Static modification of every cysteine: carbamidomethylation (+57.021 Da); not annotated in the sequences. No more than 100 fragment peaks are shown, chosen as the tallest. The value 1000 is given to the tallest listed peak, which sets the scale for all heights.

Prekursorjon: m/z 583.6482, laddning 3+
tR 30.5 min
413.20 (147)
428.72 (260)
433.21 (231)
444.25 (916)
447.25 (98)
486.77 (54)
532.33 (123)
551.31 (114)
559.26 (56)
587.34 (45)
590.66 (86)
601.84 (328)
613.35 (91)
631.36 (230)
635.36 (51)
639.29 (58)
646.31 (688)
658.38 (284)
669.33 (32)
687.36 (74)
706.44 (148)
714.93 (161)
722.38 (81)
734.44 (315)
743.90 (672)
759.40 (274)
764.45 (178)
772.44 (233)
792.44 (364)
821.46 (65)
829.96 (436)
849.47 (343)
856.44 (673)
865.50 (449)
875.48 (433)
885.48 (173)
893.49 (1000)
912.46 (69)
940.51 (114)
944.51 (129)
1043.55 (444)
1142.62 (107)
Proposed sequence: YVIRPYTPISDPEAK (confidence 99%)
Modified residues: none
Monoisotopic mass: 1747.9145 Da
Mass error: +4.7 ppm
Share of listed intensity explained: 60%
Bond coverage: 9 of 14
Precursor neutral mass: 1747.923 Da
Ions assigned: {"413.20": "int. PISD", "428.72": "y8²⁺", "444.25": "y4", "447.25": "b7²⁺", "486.77": "b8-H2O²⁺", "532.33": "b4", "559.26": "y5", "646.31": "y6", "687.36": "y12²⁺", "743.90": "y13²⁺", "759.40": "y7", "764.45": "a6", "792.44": "b6", "856.44": "y8", "865.50": "a7", "875.48": "b7-H2O", "893.49": "b7"}

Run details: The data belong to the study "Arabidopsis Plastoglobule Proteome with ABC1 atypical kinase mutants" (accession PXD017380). Biological source: Arabidopsis thaliana. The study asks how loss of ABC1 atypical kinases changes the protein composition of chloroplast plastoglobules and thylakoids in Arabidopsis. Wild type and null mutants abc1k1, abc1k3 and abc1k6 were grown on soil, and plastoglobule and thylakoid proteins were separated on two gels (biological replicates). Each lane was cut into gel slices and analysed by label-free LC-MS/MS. Sample conditions: strain: Col-0; time: 2.5 weeks growth; medium: soil, 16 hour photoperiod. Peptides were generated by digestion with trypsin. The experiment used Q Exactive as its mass spectrometer.